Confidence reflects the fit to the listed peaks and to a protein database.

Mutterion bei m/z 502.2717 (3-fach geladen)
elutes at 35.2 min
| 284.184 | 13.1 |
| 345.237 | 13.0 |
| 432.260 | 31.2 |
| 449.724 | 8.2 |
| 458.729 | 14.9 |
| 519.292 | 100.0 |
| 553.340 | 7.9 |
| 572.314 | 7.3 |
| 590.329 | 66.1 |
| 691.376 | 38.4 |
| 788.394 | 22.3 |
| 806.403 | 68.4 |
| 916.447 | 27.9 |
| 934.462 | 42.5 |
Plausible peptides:
- GLLTSVQDTASSVAR	90%
Chemical formula: C62H109N19O24
Theoretical neutral mass: 1503.7893 Da
Precursor mass error: +2.6 ppm
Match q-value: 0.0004
Residues whose order the peaks leave open: G1-V6, S12-R15
Marked peaks: 432.260 -> y4, 458.729 -> y9-H2O 2+, 519.292 -> y5, 553.340 -> b6-H2O, 572.314 -> y6-H2O, 590.329 -> y6, 691.376 -> y7, 788.394 -> y8-H2O, 806.403 -> y8, 916.447 -> y9-H2O, 934.462 -> y9

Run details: The sample derives from Arabidopsis thaliana. Sample conditions: strain: Col-0; time: 2.5 weeks growth; medium: soil, 16 hour photoperiod. The sample was digested using trypsin. The experiment used Q Exactive as its mass spectrometer.